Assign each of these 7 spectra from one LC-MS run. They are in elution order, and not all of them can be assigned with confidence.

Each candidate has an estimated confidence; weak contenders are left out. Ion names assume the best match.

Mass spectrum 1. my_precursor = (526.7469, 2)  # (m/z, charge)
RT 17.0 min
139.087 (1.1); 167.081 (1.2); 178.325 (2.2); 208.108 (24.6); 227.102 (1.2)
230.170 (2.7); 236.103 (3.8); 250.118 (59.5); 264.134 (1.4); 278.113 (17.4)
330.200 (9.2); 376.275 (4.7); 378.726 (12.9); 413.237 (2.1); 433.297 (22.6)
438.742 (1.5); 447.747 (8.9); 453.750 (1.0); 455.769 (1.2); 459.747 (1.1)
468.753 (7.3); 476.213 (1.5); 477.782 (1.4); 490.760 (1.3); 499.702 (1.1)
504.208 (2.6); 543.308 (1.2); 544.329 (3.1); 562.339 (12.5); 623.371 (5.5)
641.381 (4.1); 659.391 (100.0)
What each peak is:
227.102: int(PE)
230.170: whole tag
330.200: y(4)(2+)
376.275: y(1)
378.726: y(5)(2+)
413.237: y(6)-H3PO4(2+)
433.297: y(2)
544.329: y(3)-H2O
562.339: y(3)
641.381: y(4)-H2O
659.391: y(4)
Peptide call: (ac)-SS(ph)PPEGK(tmt) (firm, 98%)
Calculated monoisotopic mass: 1051.4790 Da
Matched intensity: 54%
Bond coverage: 5 of 6
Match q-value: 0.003

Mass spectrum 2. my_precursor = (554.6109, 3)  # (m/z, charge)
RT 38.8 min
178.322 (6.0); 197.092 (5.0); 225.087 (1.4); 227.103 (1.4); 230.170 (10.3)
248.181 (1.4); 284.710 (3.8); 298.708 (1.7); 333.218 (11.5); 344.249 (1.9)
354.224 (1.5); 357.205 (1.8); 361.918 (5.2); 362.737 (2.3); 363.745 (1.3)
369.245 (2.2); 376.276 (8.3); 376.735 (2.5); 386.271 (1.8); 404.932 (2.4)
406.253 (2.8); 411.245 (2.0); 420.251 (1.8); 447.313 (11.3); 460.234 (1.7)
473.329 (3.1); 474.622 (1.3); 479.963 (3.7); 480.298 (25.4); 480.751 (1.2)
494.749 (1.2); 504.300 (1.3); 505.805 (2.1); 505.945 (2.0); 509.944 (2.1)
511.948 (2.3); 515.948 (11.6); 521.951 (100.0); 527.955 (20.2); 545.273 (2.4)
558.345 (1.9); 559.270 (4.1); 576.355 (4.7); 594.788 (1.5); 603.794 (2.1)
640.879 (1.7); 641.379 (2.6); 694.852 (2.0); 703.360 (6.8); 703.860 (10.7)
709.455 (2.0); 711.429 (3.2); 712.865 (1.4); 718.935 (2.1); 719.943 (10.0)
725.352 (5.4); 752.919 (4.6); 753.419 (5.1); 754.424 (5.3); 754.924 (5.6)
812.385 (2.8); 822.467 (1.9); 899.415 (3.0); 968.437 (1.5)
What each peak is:
230.170: whole tag
298.708: b(3)(2+)
333.218: b(4)-H3PO4(2+)
376.276: y(1)
376.735: b(5)-H3PO4(2+)
386.271: b(1)
420.251: b(6)-H3PO4(2+)
447.313: y(2)
460.234: b(6)-H2O(2+)
494.749: b(7)-H3PO4(2+)
521.951: precursor-H3PO4(3+)
558.345: y(3)-H2O
559.270: b(8)-H3PO4(2+)
576.355: y(3)
594.788: b(9)-H3PO4(2+)
725.352: y(4)
812.385: y(5)
899.415: y(6)
968.437: y(7)-H3PO4
Peptide call: (tmt)-RPLS(ph)SSC(mmts)EAK(tmt) (firm, 98%)
Calculated monoisotopic mass: 1660.8084 Da
Matched intensity: 48%
Bond coverage: 8 of 9

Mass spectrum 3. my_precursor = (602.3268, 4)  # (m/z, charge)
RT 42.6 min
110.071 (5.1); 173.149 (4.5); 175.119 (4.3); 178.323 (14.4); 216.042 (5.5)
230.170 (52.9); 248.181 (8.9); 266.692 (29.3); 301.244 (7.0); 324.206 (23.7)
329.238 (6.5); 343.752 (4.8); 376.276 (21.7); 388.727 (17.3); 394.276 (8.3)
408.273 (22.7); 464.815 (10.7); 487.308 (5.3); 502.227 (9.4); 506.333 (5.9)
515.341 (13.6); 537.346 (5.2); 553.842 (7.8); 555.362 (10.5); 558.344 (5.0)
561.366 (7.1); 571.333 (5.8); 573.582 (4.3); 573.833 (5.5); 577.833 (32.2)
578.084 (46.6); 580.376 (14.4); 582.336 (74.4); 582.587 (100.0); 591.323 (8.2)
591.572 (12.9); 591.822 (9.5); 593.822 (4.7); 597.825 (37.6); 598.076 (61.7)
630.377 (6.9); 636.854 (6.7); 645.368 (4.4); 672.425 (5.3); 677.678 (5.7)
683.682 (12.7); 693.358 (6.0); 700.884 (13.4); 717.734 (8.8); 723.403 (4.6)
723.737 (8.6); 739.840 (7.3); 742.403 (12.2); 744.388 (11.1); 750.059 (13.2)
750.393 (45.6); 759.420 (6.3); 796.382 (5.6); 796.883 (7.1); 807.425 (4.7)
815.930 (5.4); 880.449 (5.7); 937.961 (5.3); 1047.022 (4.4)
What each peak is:
216.042: imm Y(ph)
230.170: whole tag
266.692: y(2)(2+)
301.244: a(1)
324.206: y(3)(2+)
329.238: b(1)
343.752: b(2)(2+)
376.276: y(1)
388.727: y(4)(2+)
408.273: b(3)(2+)
464.815: b(4)(2+)
487.308: int(K(tmt)E)
506.333: b(5)-H2O(2+)
515.341: b(5)(2+)
577.833: precursor-H3PO4(4+)
578.084: precursor-H3PO4(4+)+i
597.825: precursor-H2O(4+)
598.076: precursor-NH3(4+)
630.377: y(3)-NH3
636.854: b(6)(2+)
677.678: b(12)(3+)
693.358: y(12)(3+)
700.884: b(7)(2+)
739.840: y(9)(2+)
742.403: b(8)-H2O(2+)
759.420: y(4)-NH3
796.382: y(10)(2+)
796.883: y(10)(2+)+i
815.930: b(9)(2+)
880.449: b(10)(2+)
937.961: b(11)(2+)
Peptide call: (tmt)-VK(tmt)ELTY(ph)QTEEDRK(tmt) (firm, 98%)
Calculated monoisotopic mass: 2405.2812 Da
Matched intensity: 52%
Bond coverage: 11 of 12
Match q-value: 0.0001

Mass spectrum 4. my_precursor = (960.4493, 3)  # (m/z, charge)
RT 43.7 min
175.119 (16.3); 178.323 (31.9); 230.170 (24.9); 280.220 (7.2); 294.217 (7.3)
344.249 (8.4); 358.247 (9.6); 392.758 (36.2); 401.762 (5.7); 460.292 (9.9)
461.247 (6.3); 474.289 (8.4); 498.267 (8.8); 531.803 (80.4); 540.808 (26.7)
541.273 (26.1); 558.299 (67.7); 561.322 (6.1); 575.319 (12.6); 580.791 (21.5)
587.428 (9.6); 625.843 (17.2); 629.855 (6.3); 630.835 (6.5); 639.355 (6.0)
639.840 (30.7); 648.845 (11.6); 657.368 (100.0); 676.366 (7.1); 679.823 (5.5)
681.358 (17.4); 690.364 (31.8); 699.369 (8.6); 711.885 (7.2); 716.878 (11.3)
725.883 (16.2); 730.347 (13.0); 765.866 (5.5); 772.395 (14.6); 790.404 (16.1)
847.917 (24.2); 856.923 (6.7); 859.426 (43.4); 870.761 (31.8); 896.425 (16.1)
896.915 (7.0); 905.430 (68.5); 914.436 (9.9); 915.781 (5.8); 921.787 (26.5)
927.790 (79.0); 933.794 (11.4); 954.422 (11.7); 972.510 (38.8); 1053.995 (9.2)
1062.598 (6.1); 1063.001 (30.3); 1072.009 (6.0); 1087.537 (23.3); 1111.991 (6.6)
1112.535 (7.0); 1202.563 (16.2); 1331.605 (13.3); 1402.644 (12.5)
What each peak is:
175.119: y(1)
230.170: whole tag
294.217: b(1)(2+)
358.247: b(2)(2+)
392.758: b(3)-H3PO4(2+)
461.247: y(4)
474.289: b(4)-H3PO4(2+)
531.803: b(5)-H3PO4(2+)
541.273: y(5)-NH3
558.299: y(5)
575.319: b(6)-H3PO4(2+)
580.791: b(5)(2+)
587.428: b(1)
639.355: y(6)-H2O
639.840: b(7)-H3PO4(2+)
657.368: y(6)
679.823: b(7)-H2O(2+)
690.364: b(8)-H3PO4(2+)
725.883: b(9)-H3PO4(2+)
730.347: b(8)-H2O(2+)
765.866: b(9)-H2O(2+)
772.395: y(7)
790.404: b(10)-H3PO4(2+)
847.917: b(11)-H3PO4(2+)
859.426: y(8)
905.430: b(12)-H3PO4(2+)
927.790: precursor-H3PO4(3+)
954.422: b(12)(2+)
972.510: y(9)
1062.598: b(5)-H3PO4
1063.001: b(15)-H3PO4(2+)
1087.537: y(10)
1111.991: b(15)(2+)
1112.535: b(16)-H3PO4(2+)
1202.563: y(11)
1331.605: y(12)
1402.644: y(13)
Peptide call: (tmt)-K(tmt)QS(ph)YDSETAEDDISDVPGTQR (firm, 99%)
Calculated monoisotopic mass: 2878.3275 Da
Matched intensity: 74%
Bond coverage: 14 of 20

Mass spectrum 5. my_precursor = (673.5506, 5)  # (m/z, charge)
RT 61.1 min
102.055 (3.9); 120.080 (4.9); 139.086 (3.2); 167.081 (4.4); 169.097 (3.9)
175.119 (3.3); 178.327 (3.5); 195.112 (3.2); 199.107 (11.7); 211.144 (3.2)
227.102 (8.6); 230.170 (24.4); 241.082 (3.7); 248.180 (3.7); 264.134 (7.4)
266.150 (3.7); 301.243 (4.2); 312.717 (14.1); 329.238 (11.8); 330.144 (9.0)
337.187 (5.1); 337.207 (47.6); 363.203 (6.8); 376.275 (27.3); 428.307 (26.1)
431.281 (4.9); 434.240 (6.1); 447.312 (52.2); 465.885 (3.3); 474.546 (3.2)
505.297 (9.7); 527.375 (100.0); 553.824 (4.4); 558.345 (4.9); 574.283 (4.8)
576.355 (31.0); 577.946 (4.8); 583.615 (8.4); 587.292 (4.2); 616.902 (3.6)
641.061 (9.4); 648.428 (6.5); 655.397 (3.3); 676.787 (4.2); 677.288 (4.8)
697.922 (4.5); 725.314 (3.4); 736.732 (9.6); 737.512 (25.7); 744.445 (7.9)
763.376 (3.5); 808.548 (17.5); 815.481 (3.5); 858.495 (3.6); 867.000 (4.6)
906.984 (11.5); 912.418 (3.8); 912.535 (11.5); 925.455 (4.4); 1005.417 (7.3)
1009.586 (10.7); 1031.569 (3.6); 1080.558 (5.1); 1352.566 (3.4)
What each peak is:
102.055: imm E
169.097: int(AP)
195.112: int(PP)
199.107: int(PT)
211.144: int(PI)
227.102: int(PE)
230.170: whole tag
266.150: int(PPA)
301.243: a(1)
329.238: b(1)
337.187: int(PPAA)
337.207: y(4)(2+)
363.203: int(PPPA)
376.275: y(1)
428.307: b(2)
434.240: int(PPPAA)
447.312: y(2)
505.297: y(8)(2+)
527.375: b(3)
553.824: y(9)(2+)
558.345: y(3)-H2O
576.355: y(3)
655.397: y(4)-H2O
697.922: b(11)-H3PO4(2+)
737.512: b(5)
744.445: y(5)
808.548: b(6)
815.481: y(6)
906.984: b(15)-H3PO4(2+)
912.535: y(7)
1009.586: y(8)
1080.558: b(18)-H3PO4(2+)
Peptide call: (tmt)-VVVPIAPTYRS(ph)PGPS(ph)PYSPPPAAPEAK(tmt) (tentative, 40%); alternatively (tmt)-VVVPIAPTYRS(ph)PGPSPYS(ph)PPPAAPEAK(tmt) (speculative, 30%); alternatively (tmt)-VVVPIAPT(ph)YRSPGPS(ph)PYSPPPAAPEAK(tmt) (speculative, 5%); alternatively (tmt)-VVVPIAPTYRS(ph)PGPSPY(ph)SPPPAAPEAK(tmt) (speculative, 5%); alternatively anything else (speculative, 20%)
The doubt is over which residue is modified.

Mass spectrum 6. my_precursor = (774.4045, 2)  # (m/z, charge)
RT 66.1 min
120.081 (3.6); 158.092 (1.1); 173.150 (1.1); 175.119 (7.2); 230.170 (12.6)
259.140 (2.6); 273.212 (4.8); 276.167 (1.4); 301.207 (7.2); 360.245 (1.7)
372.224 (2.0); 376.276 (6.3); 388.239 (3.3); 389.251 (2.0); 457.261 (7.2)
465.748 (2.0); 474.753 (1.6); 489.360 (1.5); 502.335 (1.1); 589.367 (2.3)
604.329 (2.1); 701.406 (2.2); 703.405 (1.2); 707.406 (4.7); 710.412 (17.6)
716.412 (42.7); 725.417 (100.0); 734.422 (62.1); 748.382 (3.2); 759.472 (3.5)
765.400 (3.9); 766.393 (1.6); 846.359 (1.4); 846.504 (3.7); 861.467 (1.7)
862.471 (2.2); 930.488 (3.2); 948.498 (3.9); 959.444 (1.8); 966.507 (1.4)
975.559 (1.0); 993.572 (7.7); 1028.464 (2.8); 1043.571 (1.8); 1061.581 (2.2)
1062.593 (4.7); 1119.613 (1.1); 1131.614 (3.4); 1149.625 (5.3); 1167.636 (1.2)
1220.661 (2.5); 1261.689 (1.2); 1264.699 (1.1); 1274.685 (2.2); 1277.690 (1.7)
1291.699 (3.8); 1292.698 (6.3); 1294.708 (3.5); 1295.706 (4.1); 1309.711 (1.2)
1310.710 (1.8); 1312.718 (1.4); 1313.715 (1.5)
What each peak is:
120.081: imm F
158.092: y(1)-NH3
175.119: y(1)
230.170: whole tag
259.140: y(2)-NH3
273.212: a(1)
276.167: y(2)
301.207: b(1)
360.245: a(2)
372.224: y(3)-NH3
388.239: b(2)
389.251: y(3)
457.261: b(3)-H3PO4
502.335: y(4)
589.367: y(5)
604.329: b(4)-H3PO4
725.417: precursor-H3PO4(2+)
748.382: b(6)-H3PO4
759.472: y(7)
765.400: precursor-H2O(2+)
846.359: b(6)
846.504: y(8)
861.467: b(7)-H3PO4
948.498: b(8)-H3PO4
959.444: b(7)
975.559: y(9)-H2O
993.572: y(9)
1028.464: b(8)-H2O
1061.581: b(9)-H3PO4
1062.593: y(10)-H3PO4
1149.625: y(11)-H3PO4
Peptide call: (tmt)-ASS(ph)FSGISILTR (firm, 99%)
Calculated monoisotopic mass: 1546.7959 Da
Matched intensity: 52%
Bond coverage: 11 of 11
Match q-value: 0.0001

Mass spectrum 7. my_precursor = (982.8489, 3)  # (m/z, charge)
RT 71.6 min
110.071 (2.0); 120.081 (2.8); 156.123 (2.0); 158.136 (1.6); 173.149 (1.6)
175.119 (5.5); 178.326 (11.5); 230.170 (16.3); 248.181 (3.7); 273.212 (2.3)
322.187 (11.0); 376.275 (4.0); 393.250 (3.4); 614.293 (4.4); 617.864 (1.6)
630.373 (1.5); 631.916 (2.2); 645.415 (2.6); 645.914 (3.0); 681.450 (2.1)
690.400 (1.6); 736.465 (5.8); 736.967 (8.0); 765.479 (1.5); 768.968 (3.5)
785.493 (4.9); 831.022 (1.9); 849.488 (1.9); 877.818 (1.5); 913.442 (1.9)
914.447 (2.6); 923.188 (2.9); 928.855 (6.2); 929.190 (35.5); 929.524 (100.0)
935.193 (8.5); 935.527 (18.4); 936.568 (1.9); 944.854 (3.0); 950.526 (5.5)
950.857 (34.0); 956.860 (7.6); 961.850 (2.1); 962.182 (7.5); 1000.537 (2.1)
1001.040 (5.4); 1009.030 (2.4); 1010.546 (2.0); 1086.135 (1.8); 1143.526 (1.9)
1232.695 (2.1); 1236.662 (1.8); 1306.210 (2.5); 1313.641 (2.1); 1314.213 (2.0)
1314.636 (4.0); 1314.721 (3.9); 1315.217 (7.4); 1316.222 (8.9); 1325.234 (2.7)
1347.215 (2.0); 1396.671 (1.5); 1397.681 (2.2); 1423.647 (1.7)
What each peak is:
120.081: imm F
175.119: y(1)
230.170: whole tag
322.187: y(2)
614.293: y(4)
785.493: b(3)-CH4SO
849.488: b(3)
913.442: y(7)
1000.537: y(15)-H3PO4(2+)
1009.030: b(11)-NH3(2+)
1143.526: y(9)
1313.641: y(11)
1396.671: y(12)-H3PO4
1397.681: y(12)-H3PO4+i
Peptide call: (tmt)-M(ox)K(tmt)DFK(tmt)VT(ph)GLTEGLEYEFR (good, 90%)
Calculated monoisotopic mass: 2945.5218 Da
Matched intensity: 15%
Bond coverage: 7 of 17
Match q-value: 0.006

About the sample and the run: Species of origin: Mus musculus. Recorded for this sample: strain: C57BL/6J; material: quadriceps muscle; extract: TiO2 phosphopeptide enrichment (acetyl-lysine flow-through); sex: male; mixed groups: young, aged, aged + Corylin, pooled reference. Enzyme used for proteolysis: trypsin. The mass spectrometer used for acquisition was Orbitrap Fusion Lumos.